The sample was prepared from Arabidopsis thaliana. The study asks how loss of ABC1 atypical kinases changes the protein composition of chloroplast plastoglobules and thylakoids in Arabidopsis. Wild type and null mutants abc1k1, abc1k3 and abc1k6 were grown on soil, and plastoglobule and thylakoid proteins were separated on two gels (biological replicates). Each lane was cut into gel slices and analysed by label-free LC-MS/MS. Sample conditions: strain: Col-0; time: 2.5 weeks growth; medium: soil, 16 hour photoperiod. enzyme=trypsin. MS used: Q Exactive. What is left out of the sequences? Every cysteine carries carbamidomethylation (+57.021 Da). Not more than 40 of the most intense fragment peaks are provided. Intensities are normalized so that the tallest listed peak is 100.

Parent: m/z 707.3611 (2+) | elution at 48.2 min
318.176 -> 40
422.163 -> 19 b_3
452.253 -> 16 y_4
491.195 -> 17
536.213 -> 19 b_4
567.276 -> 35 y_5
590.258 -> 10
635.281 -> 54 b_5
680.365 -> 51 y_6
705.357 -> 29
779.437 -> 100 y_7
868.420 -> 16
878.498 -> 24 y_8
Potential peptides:
1) (-17.03)-QFYNVVIDTFGK [firm]
Calculated monoisotopic mass: 1412.6976 Da | Mass error: +7.1 ppm | Bond coverage: 6 of 11 | Measured neutral mass: 1412.708 Da